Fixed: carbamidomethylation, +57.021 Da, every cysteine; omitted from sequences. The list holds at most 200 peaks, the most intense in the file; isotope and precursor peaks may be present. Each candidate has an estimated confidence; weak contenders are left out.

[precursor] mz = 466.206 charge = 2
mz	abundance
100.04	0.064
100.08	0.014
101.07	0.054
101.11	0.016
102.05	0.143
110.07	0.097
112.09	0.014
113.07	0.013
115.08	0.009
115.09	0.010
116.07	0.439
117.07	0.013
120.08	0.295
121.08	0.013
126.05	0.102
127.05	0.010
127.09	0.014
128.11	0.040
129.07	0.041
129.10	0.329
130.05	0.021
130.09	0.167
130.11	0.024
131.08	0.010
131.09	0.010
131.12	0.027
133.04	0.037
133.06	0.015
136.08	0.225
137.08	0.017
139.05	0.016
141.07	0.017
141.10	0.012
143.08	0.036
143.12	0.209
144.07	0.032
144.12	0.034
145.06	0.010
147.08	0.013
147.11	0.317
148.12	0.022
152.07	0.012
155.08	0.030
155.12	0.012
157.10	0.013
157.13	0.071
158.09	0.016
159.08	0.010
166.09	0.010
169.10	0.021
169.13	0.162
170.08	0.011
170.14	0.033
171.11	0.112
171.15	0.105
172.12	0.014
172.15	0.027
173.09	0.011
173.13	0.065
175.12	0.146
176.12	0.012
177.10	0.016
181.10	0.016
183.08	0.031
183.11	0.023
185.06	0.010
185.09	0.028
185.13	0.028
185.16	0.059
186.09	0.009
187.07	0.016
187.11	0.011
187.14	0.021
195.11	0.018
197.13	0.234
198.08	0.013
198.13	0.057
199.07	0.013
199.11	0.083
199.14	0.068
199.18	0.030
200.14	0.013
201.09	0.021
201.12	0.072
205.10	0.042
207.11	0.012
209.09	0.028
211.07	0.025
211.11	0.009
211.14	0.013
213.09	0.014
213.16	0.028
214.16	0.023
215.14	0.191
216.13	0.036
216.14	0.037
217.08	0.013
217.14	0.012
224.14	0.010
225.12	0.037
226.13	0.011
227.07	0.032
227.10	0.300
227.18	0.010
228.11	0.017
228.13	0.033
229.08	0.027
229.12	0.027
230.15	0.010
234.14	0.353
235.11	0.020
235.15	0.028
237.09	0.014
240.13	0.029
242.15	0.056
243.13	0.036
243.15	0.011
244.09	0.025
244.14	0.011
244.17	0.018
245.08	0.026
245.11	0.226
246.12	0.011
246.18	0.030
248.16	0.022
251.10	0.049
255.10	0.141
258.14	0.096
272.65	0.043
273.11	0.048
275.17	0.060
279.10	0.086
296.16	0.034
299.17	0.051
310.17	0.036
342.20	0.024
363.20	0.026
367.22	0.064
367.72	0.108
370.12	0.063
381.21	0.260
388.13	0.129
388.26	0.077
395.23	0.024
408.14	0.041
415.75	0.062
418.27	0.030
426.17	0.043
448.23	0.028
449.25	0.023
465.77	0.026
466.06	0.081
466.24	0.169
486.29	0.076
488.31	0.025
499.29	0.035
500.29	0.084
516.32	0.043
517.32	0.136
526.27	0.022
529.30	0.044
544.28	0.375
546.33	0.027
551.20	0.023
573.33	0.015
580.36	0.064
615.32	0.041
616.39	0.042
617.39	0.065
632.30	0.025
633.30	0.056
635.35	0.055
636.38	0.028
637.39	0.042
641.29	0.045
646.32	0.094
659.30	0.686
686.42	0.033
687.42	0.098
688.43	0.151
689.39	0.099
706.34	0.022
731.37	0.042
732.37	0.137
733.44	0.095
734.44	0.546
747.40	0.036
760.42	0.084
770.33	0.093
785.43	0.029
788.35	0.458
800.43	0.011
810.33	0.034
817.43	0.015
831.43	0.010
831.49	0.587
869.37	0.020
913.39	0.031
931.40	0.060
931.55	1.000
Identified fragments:
m/z 147.11: y1 +K
m/z 234.14: y2 +S
m/z 381.21: y3 +F
m/z 544.28: y4 +Y
m/z 659.30: y5 +D
m/z 788.35: y6 +E
m/z 144.07: b1 +(+42.01)-T
m/z 273.11: b2 +E
m/z 388.13: b3 +D
m/z 551.20: b4 +Y
m/z 129.10: y1-H2O
m/z 130.09: y1-NH3
m/z 216.13: y2-H2O
m/z 363.20: y3-H2O
m/z 526.27: y4-H2O
m/z 641.29: y5-H2O
m/z 770.33: y6-H2O
m/z 255.10: b2-H2O
m/z 370.12: b3-H2O
m/z 116.07: a1
m/z 245.11: a2
m/z 931.40: p
m/z 408.14: int(EDY)
m/z 426.17: int(DYF)
m/z 101.11: imm. K
m/z 102.05: imm. E
m/z 120.08: imm. F
m/z 136.08: imm. Y
m/z 117.07: a1 13C
m/z 121.08: imm. F 13C
m/z 130.11: y1-H2O 13C
m/z 131.09: y1-NH3 13C
m/z 137.08: imm. Y 13C
m/z 148.12: y1 13C
m/z 235.15: y2 13C
m/z 246.12: a2 13C
Proposed sequence: (+42.01)-TEDYFSK
Match probability: 85%
Calculated mass: 930.3971 Da | Bond coverage: 6 of 6 | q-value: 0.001 | Order taken from the database: none

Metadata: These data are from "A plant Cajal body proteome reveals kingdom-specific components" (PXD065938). The sample was sourced from Nicotiana benthamiana. Sample conditions: material: leaf nuclear fractions and isolated Cajal bodies; extract: fluorescence-activated sorted nuclei and particles, crosslink reversed; method: label-free, Orbitrap Exploris 480, top20 HCD; pooled peak list. The protein sample was treated with trypsin for digestion. Note that fragments of known charge are reported as if singly charged.